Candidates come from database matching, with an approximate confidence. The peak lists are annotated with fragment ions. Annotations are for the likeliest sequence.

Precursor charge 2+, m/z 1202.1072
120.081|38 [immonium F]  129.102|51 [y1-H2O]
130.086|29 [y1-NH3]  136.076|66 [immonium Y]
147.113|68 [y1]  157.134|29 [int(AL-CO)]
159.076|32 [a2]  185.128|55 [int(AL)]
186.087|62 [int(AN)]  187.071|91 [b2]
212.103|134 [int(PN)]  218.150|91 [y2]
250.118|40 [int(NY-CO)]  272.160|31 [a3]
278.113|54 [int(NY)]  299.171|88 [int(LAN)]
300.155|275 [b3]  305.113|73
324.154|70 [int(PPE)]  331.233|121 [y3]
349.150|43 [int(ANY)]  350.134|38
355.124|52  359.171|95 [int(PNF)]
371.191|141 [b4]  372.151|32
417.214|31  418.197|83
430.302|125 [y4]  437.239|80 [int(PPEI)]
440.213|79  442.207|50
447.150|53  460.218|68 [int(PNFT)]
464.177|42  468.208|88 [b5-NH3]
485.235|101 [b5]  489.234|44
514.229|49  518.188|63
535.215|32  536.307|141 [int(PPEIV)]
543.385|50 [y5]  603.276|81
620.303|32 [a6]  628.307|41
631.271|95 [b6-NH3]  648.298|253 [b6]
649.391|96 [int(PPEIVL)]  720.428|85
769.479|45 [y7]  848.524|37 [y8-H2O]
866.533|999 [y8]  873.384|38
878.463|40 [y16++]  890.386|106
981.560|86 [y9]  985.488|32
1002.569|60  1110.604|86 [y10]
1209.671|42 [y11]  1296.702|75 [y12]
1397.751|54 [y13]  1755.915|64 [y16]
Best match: DALANYPNFTSVEDPPEIVLAK
Match confidence: 0.99
Next best: n/a
Modified residues: none; Chemical formula: C109H167N25O36; Cleavages seen: 17 of 21; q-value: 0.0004; Neutral mass: 2402.200 Da

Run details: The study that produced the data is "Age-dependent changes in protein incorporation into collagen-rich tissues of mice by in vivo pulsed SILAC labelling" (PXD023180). The origin of the sample is Mus musculus. Sample details: treatment: pulsed SILAC heavy lysine diet. Digestion of the proteins employed trypsin. Fragmented using HCD.